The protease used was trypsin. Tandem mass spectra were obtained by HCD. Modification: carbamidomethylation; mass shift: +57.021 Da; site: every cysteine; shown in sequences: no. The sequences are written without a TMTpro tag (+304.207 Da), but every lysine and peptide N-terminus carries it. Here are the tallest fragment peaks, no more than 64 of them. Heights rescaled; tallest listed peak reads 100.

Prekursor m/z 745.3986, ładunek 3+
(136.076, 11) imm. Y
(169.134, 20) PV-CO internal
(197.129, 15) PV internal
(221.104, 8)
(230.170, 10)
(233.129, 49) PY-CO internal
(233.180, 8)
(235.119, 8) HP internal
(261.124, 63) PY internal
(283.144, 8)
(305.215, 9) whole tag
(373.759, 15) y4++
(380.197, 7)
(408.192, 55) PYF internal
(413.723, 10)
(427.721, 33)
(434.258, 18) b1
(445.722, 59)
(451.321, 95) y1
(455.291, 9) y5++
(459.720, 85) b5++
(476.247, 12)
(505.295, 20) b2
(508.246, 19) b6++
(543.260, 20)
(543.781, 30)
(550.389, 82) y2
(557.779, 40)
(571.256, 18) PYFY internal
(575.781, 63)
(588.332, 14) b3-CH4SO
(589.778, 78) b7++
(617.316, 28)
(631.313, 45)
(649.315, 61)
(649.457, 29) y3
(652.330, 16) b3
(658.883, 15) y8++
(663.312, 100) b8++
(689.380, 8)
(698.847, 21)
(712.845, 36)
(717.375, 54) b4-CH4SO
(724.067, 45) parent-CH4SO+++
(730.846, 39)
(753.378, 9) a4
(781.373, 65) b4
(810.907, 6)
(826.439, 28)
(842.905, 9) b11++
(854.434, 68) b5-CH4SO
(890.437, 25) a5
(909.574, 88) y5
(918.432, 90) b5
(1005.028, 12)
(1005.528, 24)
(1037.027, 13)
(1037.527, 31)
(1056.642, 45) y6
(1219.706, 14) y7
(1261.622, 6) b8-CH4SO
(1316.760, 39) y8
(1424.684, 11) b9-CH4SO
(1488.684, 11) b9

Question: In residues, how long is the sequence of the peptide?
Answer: It contains 13 residues.

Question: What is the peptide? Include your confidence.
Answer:
1) EAM[Oxidation]EHPYFYPVVK (very high, 99%)

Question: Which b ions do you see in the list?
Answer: b1, b2, b3, b4, b5, b6, b7, b8, b9 and b11.

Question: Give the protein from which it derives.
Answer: Casein kinase II subunit alpha' (Csnk2a2, O54833), residues 318 to 330; number of other genes with the same peptide: 1.

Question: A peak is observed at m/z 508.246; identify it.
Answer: For m/z 508.246, the assignment is b6++: the first 6 residues (EAMEHP), charge 2+.

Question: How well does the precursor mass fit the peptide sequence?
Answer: The calculated m/z comes out at 745.3986, for an error of +0.1 ppm.